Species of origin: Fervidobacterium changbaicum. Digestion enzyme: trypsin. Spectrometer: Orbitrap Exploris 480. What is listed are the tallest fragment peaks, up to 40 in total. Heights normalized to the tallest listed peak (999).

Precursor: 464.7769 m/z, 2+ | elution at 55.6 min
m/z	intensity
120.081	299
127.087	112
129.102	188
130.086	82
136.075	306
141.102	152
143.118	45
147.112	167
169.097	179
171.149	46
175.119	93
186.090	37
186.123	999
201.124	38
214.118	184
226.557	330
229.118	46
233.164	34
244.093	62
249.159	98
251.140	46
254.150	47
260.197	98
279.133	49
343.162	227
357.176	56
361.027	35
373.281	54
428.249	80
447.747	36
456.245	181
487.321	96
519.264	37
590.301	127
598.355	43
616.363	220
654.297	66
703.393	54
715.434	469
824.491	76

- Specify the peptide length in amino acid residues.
  8 residues.

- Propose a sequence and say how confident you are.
  NVVENLIK
ID confidence: 0.99
Other contenders: none

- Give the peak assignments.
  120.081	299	n/a
127.087	112	n/a
129.102	188	y1-H2O
130.086	82	y1-NH3
136.075	306	n/a
141.102	152	n/a
143.118	45	n/a
147.112	167	y1
169.097	179	n/a
171.149	46	n/a
175.119	93	n/a
186.090	37	n/a
186.123	999	a2
201.124	38	int. VE-CO
214.118	184	b2
226.557	330	n/a
229.118	46	int. VE
233.164	34	n/a
244.093	62	int. EN
249.159	98	n/a
251.140	46	n/a
254.150	47	n/a
260.197	98	y2
279.133	49	n/a
343.162	227	int. VEN
357.176	56	int. ENL
361.027	35	n/a
373.281	54	y3
428.249	80	n/a
447.747	36	n/a
456.245	181	int. VENL
487.321	96	y4
519.264	37	n/a
590.301	127	n/a
598.355	43	y5-H2O
616.363	220	y5
654.297	66	n/a
703.393	54	n/a
715.434	469	y6
824.491	76	n/a

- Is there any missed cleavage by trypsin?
  No, none.